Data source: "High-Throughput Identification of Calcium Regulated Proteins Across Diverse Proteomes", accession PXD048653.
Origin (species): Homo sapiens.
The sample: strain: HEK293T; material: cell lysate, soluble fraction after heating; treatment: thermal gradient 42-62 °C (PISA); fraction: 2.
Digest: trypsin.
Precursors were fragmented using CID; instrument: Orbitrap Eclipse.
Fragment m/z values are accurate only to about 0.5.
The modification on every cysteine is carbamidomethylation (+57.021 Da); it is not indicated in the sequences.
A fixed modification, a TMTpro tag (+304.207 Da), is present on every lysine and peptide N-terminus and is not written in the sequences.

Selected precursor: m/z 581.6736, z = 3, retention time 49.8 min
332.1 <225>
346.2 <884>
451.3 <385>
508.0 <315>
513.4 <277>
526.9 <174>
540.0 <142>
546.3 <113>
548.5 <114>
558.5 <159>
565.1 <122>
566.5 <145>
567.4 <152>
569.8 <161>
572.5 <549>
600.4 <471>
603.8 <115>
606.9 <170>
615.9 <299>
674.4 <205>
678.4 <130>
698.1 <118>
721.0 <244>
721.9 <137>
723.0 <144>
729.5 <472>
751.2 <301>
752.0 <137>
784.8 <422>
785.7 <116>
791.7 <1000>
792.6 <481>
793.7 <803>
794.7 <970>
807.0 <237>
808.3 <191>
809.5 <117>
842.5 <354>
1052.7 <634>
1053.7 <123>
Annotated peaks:
346.2 → b3(2+)
451.3 → b5(2+)
508.0 → b6(2+)
513.4 → y4
526.9 → y9(2+)
572.5 → b7(2+)
600.4 → y5
606.9 → b8-H2O(2+)
615.9 → b8(2+)
674.4 → b3-NH3
721.0 → b10(2+)
729.5 → y6
784.8 → b11(2+)
842.5 → y7
1052.7 → y9
1053.7 → y9 13C
First choice: RTEPILESPLQR, secure
Modified residues: only the fixed ones
Calculated mass: 1742.0011 Da
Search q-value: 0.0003
Neutral mass: 1741.999 Da